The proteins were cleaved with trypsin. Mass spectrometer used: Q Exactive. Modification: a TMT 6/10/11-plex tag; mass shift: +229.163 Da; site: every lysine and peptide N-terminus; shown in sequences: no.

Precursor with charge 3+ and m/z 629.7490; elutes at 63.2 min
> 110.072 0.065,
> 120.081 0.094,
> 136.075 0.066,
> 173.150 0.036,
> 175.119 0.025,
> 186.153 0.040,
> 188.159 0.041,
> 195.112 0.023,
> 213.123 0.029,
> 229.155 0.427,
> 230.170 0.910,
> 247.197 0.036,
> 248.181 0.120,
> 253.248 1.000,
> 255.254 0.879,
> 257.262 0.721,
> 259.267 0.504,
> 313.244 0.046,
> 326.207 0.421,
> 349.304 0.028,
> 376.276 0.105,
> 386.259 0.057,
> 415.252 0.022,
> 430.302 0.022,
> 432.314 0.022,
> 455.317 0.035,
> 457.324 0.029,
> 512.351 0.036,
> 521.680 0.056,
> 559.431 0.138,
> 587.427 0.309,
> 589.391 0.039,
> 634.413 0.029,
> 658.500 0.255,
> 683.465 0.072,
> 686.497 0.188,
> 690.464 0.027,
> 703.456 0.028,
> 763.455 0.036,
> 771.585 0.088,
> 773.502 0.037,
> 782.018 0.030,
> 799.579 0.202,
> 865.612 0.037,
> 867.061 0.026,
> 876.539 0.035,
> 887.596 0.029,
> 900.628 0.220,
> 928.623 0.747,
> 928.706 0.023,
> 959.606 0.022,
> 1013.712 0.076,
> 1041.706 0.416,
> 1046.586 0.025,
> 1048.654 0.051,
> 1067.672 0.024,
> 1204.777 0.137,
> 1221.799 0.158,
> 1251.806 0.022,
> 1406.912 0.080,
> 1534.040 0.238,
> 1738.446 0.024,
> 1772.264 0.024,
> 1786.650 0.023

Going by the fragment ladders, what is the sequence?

A precursor at m/z 629.7490 with charge 3+ means a neutral mass of 1886.225 Da.

y series read C-terminus first; origin at water plus a proton (19.018):
y2 229.155: +210.137 = a gap (could be L/I + P, in either order)
y3 326.207: +97.052 = P
y4 683.465: +357.258 = K(+229.16)
y6 959.606: +276.141 = a gap (could be L/I + Y, in either order)
Whole peptide (MH+) minus the last y ion: 927.63 = a stretch that the mass alone does not identify

b series, reading in from the N-terminus, initial value a proton (1.007):
b1 587.427: +586.420 = K(+229.16) with the terminal +229.16
b2 686.497: +99.070 = V
b3 799.579: +113.082 = L/I
b4 928.623: +129.044 = E
b5 1041.706: +113.083 = L/I
b6 1204.777: +163.071 = Y

Together the steps give KVLELYKP[210.137], with each open stretch written as its mass. L = Leu or Ile.

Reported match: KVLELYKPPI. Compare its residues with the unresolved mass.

PI weighs 210.137, for the gap of 210.137.
Its calculated mass is 1886.221 Da, and the precursor gives 1886.225.

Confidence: secure
Ion assignments:
136.075 Imm-Y
229.155 y2
230.170 tag ion
326.207 y3
415.252 y5-NH3 2+
512.351 b5-H2O 2+
559.431 a1
587.427 b1
634.413 int. LYK
658.500 a2
683.465 y4
686.497 b2
763.455 int. ELYK
771.585 a3
799.579 b3
900.628 a4
928.623 b4
959.606 y6
1013.712 a5
1041.706 b5
1204.777 b6